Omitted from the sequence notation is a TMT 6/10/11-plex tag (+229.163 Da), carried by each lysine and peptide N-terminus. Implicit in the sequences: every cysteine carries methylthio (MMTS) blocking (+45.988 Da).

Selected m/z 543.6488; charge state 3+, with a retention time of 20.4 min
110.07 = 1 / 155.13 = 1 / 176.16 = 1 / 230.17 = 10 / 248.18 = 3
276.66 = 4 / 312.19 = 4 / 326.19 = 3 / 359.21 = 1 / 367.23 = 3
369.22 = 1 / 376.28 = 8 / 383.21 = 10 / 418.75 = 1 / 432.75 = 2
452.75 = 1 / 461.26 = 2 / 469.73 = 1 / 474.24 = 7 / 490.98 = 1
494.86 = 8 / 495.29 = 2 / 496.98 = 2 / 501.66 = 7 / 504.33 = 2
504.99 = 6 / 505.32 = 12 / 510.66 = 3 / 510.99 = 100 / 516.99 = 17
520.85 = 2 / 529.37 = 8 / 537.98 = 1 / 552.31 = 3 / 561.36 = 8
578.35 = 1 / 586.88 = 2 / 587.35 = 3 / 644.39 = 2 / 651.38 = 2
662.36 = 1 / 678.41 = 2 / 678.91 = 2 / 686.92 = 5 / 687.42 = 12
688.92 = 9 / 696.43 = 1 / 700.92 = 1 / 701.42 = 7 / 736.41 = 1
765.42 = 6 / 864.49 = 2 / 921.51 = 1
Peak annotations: 376.28 [y1], 494.86 [y4^2], 578.35 [y5^2], 359.21 [b1], 474.24 [b2], 529.37 [y5-98^2], 586.88 [y6-98^2], 510.99 [precursor-98^3], 537.98 [precursor-17^3], 230.17 [intact tag]
Leading candidate: EDS[+79.9663]VRKK
Certainty: 95%
Mass error: -1.3 ppm; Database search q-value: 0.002; Protein match: Intersectin-1 (Itsn1, Q9Z0R4); Protein's organism: Mus musculus

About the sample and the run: Origin (species): Mus musculus. Conditions of this sample: strain: C57BL/6J; material: quadriceps muscle; extract: TiO2 phosphopeptide enrichment (acetyl-lysine flow-through); sex: male; mixed groups: young, aged, aged + Corylin, pooled reference. The digestion used trypsin. Spectra from Orbitrap Fusion Lumos.